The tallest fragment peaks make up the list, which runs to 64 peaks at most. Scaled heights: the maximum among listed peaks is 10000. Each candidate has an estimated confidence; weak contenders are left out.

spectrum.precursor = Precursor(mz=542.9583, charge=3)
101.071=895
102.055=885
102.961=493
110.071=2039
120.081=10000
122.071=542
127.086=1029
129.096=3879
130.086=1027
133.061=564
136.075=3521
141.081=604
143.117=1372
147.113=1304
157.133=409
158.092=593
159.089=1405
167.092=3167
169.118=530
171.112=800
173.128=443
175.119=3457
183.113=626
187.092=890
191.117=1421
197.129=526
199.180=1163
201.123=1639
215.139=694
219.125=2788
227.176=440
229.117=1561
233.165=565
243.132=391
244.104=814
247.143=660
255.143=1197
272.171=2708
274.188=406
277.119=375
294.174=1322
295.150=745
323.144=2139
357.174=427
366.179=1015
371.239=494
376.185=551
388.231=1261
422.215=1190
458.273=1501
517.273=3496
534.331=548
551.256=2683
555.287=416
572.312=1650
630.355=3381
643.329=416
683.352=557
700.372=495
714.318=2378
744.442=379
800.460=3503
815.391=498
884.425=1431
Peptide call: [Carbamidomethyl]-HQVEYLGLLENVR (prob. 0.40); H[Carbamidomethyl]QVEYLGLLENVR (prob. 0.30); none of these (prob. 0.30)
The doubt is over which residue is modified.
Neutral mass: 1625.853 Da
Peak annotations for the leading candidate: 101.071 -> immonium Q, 102.055 -> immonium E, 110.071 -> immonium H, 136.075 -> immonium Y, 158.092 -> y1-NH3, 167.092 -> a1, 175.119 -> y1, 274.188 -> y2, 295.150 -> a2, 323.144 -> b2, 357.174 -> int QVE, 388.231 -> y3, 422.215 -> b3, 517.273 -> y4, 551.256 -> b4, 630.355 -> y5, 714.318 -> b5, 800.460 -> y7, 884.425 -> b7

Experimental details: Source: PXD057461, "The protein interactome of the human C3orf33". Sample origin: Homo sapiens. Conditions of this sample: strain: U2OS; material: cells; genotype: stable expression of 3xFlag-tagged C3orf33; treatment: anti-Flag affinity purification; medium: DMEM high glucose with 10% FBS; extract: anti-Flag bead eluate (3xFlag peptide competition). Digestion was done with trypsin. Measured on Q Exactive.